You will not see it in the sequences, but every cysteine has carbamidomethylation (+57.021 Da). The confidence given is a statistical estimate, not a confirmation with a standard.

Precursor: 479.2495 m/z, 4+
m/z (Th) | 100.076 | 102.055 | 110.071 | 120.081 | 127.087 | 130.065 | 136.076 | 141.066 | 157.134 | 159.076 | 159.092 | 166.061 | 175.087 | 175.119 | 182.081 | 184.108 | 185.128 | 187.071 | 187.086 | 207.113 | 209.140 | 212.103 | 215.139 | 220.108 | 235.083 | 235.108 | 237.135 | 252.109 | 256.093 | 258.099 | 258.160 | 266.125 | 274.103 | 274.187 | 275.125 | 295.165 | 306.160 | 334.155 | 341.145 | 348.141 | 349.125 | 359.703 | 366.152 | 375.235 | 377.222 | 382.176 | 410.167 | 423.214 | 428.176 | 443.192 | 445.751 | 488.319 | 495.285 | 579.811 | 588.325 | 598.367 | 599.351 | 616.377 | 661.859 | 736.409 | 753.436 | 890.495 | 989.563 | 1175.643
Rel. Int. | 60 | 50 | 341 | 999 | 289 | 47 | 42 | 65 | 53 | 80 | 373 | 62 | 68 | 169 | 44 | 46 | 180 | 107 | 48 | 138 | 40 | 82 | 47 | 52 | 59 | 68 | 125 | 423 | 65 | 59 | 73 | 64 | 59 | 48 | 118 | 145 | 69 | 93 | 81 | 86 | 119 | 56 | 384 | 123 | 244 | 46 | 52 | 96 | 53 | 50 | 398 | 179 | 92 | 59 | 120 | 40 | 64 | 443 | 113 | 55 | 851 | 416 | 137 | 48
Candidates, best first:
* K[+43.0058]GESFFWVHHQLTVR	tentative
* [+43.0058]-KGESFFWVHHQLTVR	speculative
Too few site-determining ions to place the modification firmly.
Neutral mass: 1912.969 Da
Annotated peaks (best match):
175.119	y1
274.187	y2
375.235	y3
488.319	y4
616.377	y5
753.436	y6
377.222	y6^2
890.495	y7
445.751	y7^2
989.563	y8
495.285	y8^2
1175.643	y9
588.325	y9^2
661.859	y10^2
598.367	y5-H2O
599.351	y5-NH3
736.409	y6-NH3
579.811	y9-NH3^2
212.103	b2-NH3
341.145	b3-NH3
428.176	b4-NH3
159.076	int(GE-CO)
187.071	int(GE)
207.113	int(SF-CO)
209.140	int(VH-CO)
215.139	int(LT)
235.108	int(SF)
237.135	int(VH)
256.093	int(GES-H2O)
266.125	int(HQ)
274.103	int(GES)
275.125	int(HH)
306.160	int(FW-CO)
334.155	int(FW)
382.176	int(SFF)
423.214	int(WVH)
102.055	immonium E
110.071	immonium H
120.081	immonium F
159.092	immonium W

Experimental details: The sample originates from Scylla paramamosain. Digested with trypsin. Instrument and fragmentation method: Orbitrap Fusion Lumos, HCD.